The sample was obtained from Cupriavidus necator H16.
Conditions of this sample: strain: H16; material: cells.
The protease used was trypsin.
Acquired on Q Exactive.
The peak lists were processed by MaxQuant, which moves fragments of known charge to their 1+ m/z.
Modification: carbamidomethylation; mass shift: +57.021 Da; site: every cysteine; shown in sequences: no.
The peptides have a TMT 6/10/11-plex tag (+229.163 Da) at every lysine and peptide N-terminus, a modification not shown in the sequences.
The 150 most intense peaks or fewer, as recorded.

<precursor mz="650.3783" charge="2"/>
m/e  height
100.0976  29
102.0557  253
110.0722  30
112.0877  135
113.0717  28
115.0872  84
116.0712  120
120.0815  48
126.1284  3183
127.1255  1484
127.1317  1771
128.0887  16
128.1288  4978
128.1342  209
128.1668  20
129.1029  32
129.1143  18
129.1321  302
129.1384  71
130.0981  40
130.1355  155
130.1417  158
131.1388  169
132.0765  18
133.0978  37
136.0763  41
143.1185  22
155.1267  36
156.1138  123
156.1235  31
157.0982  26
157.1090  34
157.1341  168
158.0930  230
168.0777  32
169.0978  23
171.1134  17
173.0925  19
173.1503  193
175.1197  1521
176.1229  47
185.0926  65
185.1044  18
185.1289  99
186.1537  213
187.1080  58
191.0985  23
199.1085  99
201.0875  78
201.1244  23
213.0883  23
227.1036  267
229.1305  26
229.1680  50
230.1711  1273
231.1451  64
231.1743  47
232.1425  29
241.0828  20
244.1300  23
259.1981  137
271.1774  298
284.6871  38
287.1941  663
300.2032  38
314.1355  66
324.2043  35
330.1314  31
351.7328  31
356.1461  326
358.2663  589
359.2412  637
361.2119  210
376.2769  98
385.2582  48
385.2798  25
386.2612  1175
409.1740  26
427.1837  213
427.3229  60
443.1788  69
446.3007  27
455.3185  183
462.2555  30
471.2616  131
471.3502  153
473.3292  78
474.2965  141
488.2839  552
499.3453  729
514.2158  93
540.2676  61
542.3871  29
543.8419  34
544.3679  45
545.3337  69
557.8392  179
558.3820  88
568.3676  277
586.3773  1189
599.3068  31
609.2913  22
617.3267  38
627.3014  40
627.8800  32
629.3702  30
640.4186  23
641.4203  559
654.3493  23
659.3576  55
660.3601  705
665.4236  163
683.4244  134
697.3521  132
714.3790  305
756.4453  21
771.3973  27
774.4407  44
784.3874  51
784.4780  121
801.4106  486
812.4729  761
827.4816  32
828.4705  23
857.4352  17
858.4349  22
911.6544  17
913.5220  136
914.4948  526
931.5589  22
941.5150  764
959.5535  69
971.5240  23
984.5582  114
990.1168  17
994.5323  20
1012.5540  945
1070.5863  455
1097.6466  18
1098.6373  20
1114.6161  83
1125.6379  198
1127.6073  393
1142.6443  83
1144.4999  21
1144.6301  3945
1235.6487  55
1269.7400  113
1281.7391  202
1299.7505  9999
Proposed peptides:
- GVISPEEAIR | 0.99
Modifications: only the fixed ones
Molecular formula: C54[13C]4H99N14[15N]O18
Calculated monoisotopic mass: 1298.7397 Da
Precursor error: +1.8 ppm
Matched intensity: 77%
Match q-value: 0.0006
From protein: DNA-directed RNA polymerase subunit alpha (rpoA, Q0K645)
Neutral mass: 1298.742 Da
Interpreted peaks:
m/z 102.0557: immonium E
m/z 112.0877: immonium R-NH3
m/z 126.1284: tag reporter
m/z 127.1255: tag reporter
m/z 127.1317: tag reporter
m/z 128.1288: tag reporter
m/z 128.1342: tag reporter
m/z 129.1143: immonium R
m/z 129.1321: tag reporter
m/z 129.1384: tag reporter
m/z 130.1355: tag reporter
m/z 130.1417: tag reporter
m/z 131.1388: tag reporter
m/z 157.1090: y1-H2O+
m/z 158.0930: y1-NH3+
m/z 175.1197: y1+
m/z 176.1229: y1+ isotope
m/z 230.1711: cleaved tag
m/z 231.1743: cleaved tag isotope
m/z 259.1981: a1+
m/z 271.1774: y2-NH3+
m/z 287.1941: b1+
m/z 314.1355: int SPE
m/z 330.1314: int EEA
m/z 356.1461: int PEE
m/z 358.2663: a2+
m/z 359.2412: y3+
m/z 386.2612: b2+
m/z 427.1837: int PEEA
m/z 443.1788: int SPEE
m/z 471.2616: y4-NH3+
m/z 471.3502: a3+
m/z 488.2839: y4+
m/z 499.3453: b3+
m/z 540.2676: int PEEAI
m/z 558.3820: a4+
m/z 568.3676: b4-H2O+
m/z 586.3773: b4+
m/z 617.3267: y5+
m/z 665.4236: b5-H2O+
m/z 683.4244: b5+
m/z 697.3521: y6-NH3+
m/z 714.3790: y6+
m/z 784.3874: y7-NH3+
m/z 784.4780: a6+
m/z 801.4106: y7+
m/z 812.4729: b6+
m/z 913.5220: a7+
m/z 914.4948: y8+
m/z 941.5150: b7+
m/z 984.5582: a8+
m/z 1012.5540: b8+
m/z 1097.6466: a9+
m/z 1125.6379: b9+
m/z 1299.7505: parent+